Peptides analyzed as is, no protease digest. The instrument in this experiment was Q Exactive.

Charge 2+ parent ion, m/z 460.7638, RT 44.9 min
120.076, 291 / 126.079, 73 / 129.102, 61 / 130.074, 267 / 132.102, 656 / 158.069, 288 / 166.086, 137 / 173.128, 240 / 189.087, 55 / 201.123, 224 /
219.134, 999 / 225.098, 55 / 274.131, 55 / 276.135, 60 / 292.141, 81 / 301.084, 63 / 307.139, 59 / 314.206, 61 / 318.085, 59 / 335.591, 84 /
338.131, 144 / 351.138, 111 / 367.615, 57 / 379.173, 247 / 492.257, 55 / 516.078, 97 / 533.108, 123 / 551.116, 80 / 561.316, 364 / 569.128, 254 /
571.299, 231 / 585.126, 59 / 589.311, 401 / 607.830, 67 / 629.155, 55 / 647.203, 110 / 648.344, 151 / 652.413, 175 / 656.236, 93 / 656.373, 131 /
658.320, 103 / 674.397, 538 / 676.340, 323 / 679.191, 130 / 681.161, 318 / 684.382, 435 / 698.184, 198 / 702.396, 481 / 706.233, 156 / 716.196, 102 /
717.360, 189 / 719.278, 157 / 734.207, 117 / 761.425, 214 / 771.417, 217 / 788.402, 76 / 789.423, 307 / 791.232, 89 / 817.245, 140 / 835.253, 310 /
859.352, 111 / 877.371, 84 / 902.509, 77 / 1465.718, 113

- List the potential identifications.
  GPHSPILSL
Confidence: almost certain, 99%
Next best: none

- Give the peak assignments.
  [(219.134, "y2"), (132.102, "y1"), (674.397, "a7"), (702.396, "b7"), (684.382, "b7-18"), (589.311, "b6"), (561.316, "a6"), (789.423, "b8"), (379.173, "b4"), (571.299, "b6-18"), (201.123, "y2-18"), (771.417, "b8-18"), (292.141, "b3"), (314.206, "y3-18"), (274.131, "b3-18")]